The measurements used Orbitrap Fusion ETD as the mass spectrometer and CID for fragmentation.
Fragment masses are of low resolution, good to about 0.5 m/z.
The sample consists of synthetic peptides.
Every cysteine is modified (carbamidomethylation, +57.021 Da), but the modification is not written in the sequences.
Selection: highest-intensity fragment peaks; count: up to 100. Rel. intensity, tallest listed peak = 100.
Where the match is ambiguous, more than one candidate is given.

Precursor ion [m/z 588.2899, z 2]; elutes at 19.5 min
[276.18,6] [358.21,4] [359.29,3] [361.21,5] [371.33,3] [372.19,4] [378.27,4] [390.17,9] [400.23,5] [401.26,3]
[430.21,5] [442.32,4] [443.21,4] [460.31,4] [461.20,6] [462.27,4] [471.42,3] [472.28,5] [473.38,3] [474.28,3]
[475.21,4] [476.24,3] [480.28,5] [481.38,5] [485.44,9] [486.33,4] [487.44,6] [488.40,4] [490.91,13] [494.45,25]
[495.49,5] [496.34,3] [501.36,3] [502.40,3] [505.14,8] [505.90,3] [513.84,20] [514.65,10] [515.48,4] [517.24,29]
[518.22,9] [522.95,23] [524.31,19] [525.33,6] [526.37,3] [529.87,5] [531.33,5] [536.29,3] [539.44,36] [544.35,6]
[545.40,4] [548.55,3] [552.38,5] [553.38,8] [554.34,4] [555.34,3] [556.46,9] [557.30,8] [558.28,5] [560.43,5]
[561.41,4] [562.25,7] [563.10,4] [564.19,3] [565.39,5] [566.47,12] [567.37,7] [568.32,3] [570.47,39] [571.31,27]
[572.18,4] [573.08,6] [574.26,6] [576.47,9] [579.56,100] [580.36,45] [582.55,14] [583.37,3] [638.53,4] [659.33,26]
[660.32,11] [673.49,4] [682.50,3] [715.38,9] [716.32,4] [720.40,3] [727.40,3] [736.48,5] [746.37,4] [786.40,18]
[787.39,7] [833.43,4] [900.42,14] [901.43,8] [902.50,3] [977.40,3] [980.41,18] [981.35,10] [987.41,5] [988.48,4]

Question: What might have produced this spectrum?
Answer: SDRASPTANSGL
How sure: 99%

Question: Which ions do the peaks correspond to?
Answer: y3 +SGL = 276.18, y4 +N = 390.17, y5 +A = 461.20, y6 +T = 562.25, y7 +P = 659.33, y8 +S = 746.37, b4 = 430.21, b5 +S = 517.24, b7 +PT = 715.38, b8 +A = 786.40, b9 +N = 900.42, b10 +S = 987.41, b10 2+ = 494.45, b11 2+ +G = 522.95, y4-H2O = 372.19, parent-H2O 2+ = 579.56, b5 13C = 518.22, y7 13C = 660.32, b7 13C = 716.32, b8 13C = 787.39, b9 13C = 901.43